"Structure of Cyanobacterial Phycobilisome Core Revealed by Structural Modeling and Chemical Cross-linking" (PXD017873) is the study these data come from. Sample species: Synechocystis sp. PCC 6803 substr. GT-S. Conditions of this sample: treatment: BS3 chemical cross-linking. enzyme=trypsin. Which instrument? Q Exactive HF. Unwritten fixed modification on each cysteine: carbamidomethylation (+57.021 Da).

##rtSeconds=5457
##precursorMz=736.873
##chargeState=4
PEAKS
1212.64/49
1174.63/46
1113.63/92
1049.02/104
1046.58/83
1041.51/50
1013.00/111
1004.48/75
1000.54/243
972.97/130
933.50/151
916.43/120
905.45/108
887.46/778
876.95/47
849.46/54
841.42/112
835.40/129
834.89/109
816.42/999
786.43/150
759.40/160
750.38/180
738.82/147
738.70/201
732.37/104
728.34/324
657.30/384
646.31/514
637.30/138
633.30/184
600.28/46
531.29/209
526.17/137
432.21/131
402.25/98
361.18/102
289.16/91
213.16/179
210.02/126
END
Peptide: IVTYCLVAGGTGPLDEYLIAGIDEINR with a sodium ion in place of a proton (+21.982 Da) (unlocalised)
Match confidence: fairly confident, 90%
Precursor neutral mass: 2943.463 Da
Annotated peaks: 213.16 = b2 | 289.16 = y2 | 402.25 = y3 | 531.29 = y4 | 637.30 = b5 | 646.31 = y5 | 732.37 = precursor-H2O^4 | 750.38 = b6 | 759.40 = y6 | 816.42 = y7 | 849.46 = b7 | 876.95 = y15^2 | 887.46 = y8 | 905.45 = y16^2 | 1000.54 = y9 | 1004.48 = y19-NH3^2 | 1013.00 = y19^2 | 1113.63 = y10